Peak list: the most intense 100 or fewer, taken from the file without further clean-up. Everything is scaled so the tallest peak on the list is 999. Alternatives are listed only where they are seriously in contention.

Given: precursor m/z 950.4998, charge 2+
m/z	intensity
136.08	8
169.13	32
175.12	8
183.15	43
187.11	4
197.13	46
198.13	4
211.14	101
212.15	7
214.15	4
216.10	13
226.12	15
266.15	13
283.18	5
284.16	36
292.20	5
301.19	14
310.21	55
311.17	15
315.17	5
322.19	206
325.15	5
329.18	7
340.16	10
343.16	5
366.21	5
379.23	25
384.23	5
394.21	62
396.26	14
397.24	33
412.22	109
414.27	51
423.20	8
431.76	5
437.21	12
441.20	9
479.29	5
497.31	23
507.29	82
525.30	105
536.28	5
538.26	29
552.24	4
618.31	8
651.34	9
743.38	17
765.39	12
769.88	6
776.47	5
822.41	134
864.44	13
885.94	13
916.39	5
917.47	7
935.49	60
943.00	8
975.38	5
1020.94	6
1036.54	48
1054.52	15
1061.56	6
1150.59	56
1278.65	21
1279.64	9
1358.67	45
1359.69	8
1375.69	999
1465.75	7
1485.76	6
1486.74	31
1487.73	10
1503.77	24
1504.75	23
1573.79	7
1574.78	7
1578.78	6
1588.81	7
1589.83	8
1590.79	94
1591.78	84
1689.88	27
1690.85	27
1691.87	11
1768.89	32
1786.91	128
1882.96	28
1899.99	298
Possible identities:
- IPVSQPQNTIGNITDFR - confident, 99%
PTMs: none; Calculated mass: 1898.9850 Da; Matched intensity: 84%; Cleavages seen: 16 of 16; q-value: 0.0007; Source protein: Protein involved in gliding motility SprA (SAMN05444388_101261, A0A1M5G5I4); Organism: Flavobacterium johnsoniae; Observed mass: 1898.985 Da
Annotated peaks: 175.12 = y1, 322.19 = y2, 437.21 = y3, 538.26 = y4, 651.34 = y5, 765.39 = y6, 822.41 = y7, 935.49 = y8, 1036.54 = y9, 1150.59 = y10, 1278.65 = y11, 1375.69 = y12, 1503.77 = y13, 1590.79 = y14, 1786.91 = y16, 211.14 = b2, 310.21 = b3, 397.24 = b4, 525.30 = b5, 1358.67 = y12-NH3, 1485.76 = y13-H2O, 1486.74 = y13-NH3, 743.38 = y13-H2O++, 1768.89 = y16-H2O, 292.20 = b3-H2O, 379.23 = b4-H2O, 507.29 = b5-H2O, 1061.56 = b10-NH3, 183.15 = a2, 497.31 = a5, 1899.99 = prec, 169.13 = internal PV-CO, 187.11 = internal VS, 197.13 = internal PV, 216.10 = internal SQ, 226.12 = internal QP, 266.15 = internal PVS-H2O, 284.16 = internal PVS, 311.17 = internal NTI-H2O, 315.17 = internal VSQ, 329.18 = internal NTI, 340.16 = internal PQN, 412.22 = internal PVSQ, 198.13 = internal PV iso1, 212.15 = b2 iso1

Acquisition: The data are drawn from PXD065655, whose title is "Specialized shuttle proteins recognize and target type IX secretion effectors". Sample species: Flavobacterium johnsoniae. The sample: strain: CJ1827 (streptomycin-resistant derivative of ATCC 17061); material: cell lysate; medium: Casitone Yeast Extract (CYE); extract: anti-GFP co-immunoprecipitation after DSSO cross-linking. Proteins were cut into peptides with trypsin. Measured on Q Exactive Plus. Multiply charged fragments may be listed at their singly charged m/z, since the data were charge-deconvoluted.